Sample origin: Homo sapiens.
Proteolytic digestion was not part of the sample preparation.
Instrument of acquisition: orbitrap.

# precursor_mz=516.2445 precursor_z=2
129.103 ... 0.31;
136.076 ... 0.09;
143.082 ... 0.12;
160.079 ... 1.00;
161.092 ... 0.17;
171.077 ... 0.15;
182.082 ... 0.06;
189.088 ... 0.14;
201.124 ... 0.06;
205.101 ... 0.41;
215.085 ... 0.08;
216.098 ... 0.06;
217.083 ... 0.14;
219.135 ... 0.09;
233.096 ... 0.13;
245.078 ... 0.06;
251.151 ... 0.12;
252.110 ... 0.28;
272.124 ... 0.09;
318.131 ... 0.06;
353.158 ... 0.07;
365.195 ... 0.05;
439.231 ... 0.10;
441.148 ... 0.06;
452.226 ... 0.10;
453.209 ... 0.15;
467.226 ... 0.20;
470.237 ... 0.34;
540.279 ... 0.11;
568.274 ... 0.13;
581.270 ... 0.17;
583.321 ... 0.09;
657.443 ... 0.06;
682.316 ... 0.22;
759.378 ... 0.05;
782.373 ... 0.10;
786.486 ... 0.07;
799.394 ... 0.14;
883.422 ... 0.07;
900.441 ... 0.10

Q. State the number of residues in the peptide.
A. 9 residues in total.

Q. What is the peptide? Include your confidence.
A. MTSEIHNTV, secure

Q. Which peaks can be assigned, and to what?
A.
205.10  a2
470.24  y4
467.23  int SEIH
453.21  y4-NH3
799.39  y7
233.10  b2
782.37  y7-NH3
452.23  y4-H2O
900.44  y8
219.14  y2
583.32  y5
215.09  b2-H2O
883.42  y8-NH3
353.16  int HNT
201.12  y2-H2O
318.13  int TSE
365.20  int IHN

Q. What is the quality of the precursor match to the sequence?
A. Theory gives m/z 516.2449; the error is then -0.9 ppm.

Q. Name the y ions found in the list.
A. y2, y4, y5, y7 and y8.

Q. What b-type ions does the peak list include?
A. b2.